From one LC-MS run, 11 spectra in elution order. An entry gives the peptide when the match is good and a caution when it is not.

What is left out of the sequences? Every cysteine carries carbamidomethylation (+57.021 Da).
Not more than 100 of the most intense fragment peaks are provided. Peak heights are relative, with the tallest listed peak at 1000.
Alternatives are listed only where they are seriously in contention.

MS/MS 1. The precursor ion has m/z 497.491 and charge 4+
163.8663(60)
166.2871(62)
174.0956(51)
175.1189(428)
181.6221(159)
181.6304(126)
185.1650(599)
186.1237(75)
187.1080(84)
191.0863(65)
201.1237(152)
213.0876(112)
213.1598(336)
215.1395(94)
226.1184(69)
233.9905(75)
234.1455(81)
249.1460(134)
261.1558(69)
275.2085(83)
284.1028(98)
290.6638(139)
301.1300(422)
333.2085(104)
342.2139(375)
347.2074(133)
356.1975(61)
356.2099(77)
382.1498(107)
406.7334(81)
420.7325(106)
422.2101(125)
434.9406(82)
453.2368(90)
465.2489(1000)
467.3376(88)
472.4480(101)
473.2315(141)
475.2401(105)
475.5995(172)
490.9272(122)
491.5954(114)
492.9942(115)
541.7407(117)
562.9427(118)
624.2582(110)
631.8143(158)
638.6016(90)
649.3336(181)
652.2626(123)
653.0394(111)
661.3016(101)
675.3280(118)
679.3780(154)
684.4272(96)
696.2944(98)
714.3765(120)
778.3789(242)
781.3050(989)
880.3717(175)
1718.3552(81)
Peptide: none found

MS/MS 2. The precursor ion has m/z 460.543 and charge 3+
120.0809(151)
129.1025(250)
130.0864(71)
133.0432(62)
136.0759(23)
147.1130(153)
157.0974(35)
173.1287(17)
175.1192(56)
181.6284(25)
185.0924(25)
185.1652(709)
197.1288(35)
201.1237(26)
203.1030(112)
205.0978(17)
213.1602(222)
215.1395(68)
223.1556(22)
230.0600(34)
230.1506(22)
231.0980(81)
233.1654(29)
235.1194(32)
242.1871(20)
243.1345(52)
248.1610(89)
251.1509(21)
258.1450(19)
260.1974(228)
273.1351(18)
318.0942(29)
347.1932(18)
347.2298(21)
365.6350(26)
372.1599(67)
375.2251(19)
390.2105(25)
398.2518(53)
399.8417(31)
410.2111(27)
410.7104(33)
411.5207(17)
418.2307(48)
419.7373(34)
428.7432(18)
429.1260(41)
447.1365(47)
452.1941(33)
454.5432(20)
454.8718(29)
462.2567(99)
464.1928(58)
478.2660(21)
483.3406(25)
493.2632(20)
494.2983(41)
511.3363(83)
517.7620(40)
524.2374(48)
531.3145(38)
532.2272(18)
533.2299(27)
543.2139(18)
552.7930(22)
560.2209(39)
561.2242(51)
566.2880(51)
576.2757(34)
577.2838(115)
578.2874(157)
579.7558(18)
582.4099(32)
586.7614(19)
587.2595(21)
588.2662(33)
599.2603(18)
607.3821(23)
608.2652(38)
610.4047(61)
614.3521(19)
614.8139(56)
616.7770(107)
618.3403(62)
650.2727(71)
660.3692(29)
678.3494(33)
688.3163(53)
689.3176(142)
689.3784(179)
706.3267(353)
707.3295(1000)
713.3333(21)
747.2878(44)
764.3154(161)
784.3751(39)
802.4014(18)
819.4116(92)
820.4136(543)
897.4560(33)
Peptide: no peptide assigned
Seems to contain ions of: VLEDSDLK, 2+, precursor 459.74. Ions: y1 147.1130, b2 213.1602, y2 260.1974, y3 375.2251, y4 462.2567, y5 577.2838, y6 706.3267, y7 819.4116

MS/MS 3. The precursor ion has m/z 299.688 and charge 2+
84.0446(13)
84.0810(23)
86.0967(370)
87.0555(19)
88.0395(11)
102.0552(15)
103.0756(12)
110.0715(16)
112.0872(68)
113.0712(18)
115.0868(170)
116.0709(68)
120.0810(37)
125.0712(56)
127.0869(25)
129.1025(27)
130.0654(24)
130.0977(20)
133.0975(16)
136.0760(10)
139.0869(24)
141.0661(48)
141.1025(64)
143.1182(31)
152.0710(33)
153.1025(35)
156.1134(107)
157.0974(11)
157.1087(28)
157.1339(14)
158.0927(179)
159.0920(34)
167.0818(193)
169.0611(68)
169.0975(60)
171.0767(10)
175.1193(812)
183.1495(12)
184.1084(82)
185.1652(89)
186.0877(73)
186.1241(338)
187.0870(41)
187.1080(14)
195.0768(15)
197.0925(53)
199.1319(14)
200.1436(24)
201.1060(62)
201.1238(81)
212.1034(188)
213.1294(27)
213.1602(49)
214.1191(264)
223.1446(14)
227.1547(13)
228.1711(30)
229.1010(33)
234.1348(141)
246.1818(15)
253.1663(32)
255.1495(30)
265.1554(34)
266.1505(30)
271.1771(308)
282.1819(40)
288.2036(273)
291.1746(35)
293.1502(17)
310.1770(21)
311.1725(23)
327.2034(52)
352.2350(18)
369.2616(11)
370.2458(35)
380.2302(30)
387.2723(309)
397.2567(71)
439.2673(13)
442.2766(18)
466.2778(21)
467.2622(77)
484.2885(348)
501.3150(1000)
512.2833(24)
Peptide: none found

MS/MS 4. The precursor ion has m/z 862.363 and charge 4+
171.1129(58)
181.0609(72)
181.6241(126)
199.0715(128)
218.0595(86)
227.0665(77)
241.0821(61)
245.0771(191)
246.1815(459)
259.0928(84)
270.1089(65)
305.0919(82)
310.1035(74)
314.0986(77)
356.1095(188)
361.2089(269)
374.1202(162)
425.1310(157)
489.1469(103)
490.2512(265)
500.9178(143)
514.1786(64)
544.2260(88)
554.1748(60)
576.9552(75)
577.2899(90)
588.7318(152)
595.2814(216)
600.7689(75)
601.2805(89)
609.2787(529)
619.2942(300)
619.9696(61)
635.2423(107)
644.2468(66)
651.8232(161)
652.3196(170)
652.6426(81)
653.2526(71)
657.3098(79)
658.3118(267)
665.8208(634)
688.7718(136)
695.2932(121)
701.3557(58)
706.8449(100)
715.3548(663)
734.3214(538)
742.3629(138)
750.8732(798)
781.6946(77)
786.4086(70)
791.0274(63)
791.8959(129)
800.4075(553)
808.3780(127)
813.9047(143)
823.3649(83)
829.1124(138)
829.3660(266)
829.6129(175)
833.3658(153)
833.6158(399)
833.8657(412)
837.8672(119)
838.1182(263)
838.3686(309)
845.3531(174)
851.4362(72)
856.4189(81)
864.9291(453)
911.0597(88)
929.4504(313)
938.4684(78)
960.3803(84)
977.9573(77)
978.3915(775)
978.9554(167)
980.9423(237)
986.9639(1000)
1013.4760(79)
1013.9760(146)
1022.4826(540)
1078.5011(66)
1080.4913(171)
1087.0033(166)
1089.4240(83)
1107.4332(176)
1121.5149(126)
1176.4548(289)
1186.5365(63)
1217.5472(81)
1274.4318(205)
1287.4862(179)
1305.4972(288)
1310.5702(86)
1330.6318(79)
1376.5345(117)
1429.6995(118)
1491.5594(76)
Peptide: no reliable match

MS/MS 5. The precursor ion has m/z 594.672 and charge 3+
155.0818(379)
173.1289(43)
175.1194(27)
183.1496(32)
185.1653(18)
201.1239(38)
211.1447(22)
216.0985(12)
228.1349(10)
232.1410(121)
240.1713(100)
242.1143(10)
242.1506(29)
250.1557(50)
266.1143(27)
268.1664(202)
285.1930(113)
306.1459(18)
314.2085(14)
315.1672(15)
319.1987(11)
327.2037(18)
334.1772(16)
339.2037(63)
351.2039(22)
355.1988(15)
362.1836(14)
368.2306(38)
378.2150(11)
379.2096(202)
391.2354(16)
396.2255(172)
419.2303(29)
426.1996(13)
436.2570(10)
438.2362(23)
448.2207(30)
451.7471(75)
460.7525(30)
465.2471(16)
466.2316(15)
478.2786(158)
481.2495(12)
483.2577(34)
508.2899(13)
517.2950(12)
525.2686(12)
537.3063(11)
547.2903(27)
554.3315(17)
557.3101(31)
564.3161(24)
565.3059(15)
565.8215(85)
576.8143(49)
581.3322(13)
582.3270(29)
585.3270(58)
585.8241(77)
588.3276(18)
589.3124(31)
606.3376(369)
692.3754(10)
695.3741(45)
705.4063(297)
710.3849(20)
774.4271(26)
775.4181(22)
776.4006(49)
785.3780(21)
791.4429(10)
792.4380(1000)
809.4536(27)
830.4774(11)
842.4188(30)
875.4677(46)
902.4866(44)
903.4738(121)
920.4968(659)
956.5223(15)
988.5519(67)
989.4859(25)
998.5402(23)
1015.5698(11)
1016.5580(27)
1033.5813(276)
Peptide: unassigned
Seems to contain ions of: GPLQSVQVFGR, 2+, precursor 594.33. Ions: b2 155.0818, y1 175.1194, y2 232.1410, b3 268.1664, y3 379.2096, b4 396.2255, y4 478.2786, b5 483.2577, b6 582.3270, y5 606.3376, y6 705.4063, b7 710.3849, y7 792.4380, b8 809.4536, y8 920.4968, b9 956.5223, y9 1033.5813

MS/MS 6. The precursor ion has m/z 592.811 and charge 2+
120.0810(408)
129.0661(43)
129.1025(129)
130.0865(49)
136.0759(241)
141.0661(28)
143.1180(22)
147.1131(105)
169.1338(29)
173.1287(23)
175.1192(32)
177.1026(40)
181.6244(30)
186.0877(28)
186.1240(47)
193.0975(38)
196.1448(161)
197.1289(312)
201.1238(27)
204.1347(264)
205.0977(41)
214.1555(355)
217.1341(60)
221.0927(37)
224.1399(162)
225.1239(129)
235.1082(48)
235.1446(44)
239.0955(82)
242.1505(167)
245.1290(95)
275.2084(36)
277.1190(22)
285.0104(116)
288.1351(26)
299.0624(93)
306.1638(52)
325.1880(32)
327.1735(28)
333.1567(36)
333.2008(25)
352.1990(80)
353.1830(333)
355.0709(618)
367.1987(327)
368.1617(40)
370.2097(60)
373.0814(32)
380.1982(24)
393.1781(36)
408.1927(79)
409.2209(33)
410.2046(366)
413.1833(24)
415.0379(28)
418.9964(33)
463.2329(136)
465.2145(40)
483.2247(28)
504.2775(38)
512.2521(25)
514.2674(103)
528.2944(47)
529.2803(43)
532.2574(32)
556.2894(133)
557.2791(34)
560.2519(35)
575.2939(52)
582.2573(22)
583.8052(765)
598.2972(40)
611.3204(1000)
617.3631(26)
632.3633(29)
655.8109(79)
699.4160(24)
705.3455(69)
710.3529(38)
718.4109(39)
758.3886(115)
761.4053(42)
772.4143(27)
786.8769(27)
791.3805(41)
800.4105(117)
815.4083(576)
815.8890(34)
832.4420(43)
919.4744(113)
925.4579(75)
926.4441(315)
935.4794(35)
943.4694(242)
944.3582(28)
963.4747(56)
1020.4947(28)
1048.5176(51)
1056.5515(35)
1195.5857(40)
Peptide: none found

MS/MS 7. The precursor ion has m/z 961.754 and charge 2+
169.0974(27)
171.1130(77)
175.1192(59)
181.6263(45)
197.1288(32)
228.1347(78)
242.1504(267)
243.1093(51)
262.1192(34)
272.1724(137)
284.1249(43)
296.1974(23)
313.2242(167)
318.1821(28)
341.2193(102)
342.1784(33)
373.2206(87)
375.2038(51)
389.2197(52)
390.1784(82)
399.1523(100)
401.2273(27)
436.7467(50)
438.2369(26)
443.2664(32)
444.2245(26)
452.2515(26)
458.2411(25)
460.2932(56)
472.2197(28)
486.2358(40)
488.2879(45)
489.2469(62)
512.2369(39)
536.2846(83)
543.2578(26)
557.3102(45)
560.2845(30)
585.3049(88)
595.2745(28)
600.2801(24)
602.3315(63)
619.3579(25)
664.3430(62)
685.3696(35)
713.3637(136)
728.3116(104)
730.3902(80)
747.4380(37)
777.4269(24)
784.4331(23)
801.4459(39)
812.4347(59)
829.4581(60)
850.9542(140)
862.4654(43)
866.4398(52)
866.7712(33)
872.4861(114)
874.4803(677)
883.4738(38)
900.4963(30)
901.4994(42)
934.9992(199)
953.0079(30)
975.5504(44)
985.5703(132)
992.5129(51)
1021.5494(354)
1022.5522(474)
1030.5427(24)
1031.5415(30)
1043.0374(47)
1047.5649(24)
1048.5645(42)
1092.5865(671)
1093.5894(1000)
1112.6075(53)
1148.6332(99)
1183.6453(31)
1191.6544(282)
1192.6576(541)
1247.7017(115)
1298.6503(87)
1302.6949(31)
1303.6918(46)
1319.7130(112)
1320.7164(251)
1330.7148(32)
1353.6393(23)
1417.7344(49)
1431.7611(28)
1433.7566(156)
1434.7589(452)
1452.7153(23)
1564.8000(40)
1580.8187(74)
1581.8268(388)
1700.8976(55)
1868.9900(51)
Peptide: unknown
Seems to contain ions of: LGAVFNQVAFPLQYTPR, 2+, precursor 961.02. Ions: b2 171.1130, y1 175.1192, b3 242.1504, y2 272.1724, b4 341.2193, y3 373.2206, b5 488.2879, y4 536.2846, b6 602.3315, y5 664.3430, b7 730.3902, y6 777.4269, b8 829.4581, y7 874.4803, b9 900.4963, y8 1021.5494, b10 1047.5649, y9 1092.5865, y10 1191.6544, y11 1319.7130, y12 1433.7566, y13 1580.8187

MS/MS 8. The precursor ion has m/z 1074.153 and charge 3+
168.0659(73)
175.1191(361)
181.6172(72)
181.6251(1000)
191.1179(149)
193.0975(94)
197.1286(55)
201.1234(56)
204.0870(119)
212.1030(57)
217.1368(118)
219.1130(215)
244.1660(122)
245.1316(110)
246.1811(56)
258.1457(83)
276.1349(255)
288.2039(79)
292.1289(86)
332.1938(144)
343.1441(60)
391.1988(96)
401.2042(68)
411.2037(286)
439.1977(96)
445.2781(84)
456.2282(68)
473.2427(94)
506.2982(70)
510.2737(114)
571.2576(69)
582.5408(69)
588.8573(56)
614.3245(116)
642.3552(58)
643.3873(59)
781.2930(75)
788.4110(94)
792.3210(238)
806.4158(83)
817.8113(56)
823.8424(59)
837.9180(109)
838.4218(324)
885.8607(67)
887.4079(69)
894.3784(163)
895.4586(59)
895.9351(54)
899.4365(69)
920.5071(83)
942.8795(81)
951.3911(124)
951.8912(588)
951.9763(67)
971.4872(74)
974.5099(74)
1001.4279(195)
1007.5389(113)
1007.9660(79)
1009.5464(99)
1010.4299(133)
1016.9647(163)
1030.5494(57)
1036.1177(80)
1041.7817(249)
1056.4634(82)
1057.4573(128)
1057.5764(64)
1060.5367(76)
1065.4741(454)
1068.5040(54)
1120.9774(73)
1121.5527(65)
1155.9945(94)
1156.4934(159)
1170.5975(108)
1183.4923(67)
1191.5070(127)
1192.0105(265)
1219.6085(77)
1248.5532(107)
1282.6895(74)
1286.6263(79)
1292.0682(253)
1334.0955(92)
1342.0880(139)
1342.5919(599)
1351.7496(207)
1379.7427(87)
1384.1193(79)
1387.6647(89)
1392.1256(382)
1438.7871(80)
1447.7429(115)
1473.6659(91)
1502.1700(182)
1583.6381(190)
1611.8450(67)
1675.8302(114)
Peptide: unknown

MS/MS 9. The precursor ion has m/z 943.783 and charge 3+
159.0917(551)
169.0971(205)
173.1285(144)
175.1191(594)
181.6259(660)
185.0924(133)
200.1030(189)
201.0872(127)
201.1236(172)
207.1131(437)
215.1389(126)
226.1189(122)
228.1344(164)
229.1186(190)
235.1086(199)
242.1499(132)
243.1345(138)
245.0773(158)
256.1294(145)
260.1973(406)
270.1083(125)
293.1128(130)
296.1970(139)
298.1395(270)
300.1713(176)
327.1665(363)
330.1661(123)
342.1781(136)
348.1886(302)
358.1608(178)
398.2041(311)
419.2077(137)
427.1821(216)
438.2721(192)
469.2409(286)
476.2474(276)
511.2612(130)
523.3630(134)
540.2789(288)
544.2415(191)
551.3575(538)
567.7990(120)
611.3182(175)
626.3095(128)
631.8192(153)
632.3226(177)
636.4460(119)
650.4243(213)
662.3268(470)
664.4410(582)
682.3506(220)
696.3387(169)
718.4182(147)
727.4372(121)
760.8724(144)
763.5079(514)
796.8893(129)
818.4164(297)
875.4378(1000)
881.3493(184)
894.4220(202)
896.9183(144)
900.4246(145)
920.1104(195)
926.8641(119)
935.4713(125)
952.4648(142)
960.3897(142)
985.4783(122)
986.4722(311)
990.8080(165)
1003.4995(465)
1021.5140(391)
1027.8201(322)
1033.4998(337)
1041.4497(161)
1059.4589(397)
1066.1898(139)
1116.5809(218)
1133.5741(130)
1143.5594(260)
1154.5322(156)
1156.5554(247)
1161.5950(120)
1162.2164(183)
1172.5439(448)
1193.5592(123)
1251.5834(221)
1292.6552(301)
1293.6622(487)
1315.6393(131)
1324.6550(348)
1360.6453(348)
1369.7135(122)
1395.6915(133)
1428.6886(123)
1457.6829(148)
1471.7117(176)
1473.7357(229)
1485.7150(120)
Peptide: not identified

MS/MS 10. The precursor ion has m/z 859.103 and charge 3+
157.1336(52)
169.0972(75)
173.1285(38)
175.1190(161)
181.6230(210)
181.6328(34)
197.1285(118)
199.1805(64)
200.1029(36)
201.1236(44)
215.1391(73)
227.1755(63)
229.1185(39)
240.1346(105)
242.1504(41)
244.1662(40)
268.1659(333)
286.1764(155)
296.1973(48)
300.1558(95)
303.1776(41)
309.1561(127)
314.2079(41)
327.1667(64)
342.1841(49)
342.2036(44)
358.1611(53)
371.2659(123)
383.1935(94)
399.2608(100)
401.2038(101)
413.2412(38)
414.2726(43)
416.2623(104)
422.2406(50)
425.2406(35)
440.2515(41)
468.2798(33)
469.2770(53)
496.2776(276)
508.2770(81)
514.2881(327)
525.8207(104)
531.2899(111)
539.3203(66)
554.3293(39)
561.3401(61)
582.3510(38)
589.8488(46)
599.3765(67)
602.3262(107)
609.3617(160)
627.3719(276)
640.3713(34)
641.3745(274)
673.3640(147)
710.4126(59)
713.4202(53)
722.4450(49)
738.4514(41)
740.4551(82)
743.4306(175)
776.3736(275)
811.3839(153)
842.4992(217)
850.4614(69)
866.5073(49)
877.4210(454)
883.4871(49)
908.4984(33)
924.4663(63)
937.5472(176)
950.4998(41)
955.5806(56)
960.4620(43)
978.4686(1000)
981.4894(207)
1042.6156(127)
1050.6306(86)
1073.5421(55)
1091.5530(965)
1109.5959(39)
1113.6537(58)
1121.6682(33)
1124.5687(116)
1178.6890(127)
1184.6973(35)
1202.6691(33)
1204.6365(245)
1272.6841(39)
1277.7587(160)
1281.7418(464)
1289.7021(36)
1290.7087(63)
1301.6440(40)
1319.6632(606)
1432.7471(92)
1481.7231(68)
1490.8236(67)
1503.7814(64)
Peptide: MPIPELNLSELEDLGLSDTPTYK
Certainty: 0.90
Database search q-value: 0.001 | Order not shown by the fragments: M1-I3, P4-L8, S9-E10, L11-D13, S17-T19, P20-K23
Annotated peaks:
| m/z | ion |
|---|---|
| 508.2770 | y4 |
| 811.3839 | y7 |
| 924.4663 | y8 |
| 981.4894 | y9 |
| 342.1841 | b3 |
| 908.4984 | b8 |
| 1124.5687 | b10 |
| 1481.7231 | b13 |

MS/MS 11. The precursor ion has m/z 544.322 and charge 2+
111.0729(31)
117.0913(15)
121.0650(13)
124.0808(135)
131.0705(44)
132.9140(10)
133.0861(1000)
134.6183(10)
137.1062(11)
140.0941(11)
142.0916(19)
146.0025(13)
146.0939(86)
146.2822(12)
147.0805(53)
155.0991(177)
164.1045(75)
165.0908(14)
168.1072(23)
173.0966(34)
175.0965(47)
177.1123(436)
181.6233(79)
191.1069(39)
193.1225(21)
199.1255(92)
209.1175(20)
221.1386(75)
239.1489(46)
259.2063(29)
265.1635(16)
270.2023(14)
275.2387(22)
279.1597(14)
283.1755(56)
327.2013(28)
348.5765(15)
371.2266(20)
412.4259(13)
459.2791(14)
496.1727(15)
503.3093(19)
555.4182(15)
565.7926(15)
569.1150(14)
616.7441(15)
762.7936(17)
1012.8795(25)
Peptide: not identified

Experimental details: organism=Cricetulus griseus. A non-antibody-producing CHO-K1GS cell line was grown in shake flasks to compare the proteome of exponential and stationary growth phases. Cells were harvested at 96 h (exponential, n = 4 flasks) and at 168 h (stationary, n = 4 flasks) after seeding. The sample: strain: CHO-K1GS (non-antibody producing); material: cell pellet; medium: CD FortiCHO with 4 mM L-glutamine; treatment: cycloheximide before harvest; dose: 100 µg/ml for 5 min; time: 96 h (exponential phase). Digested with trypsin. Setup: Orbitrap Eclipse, HCD.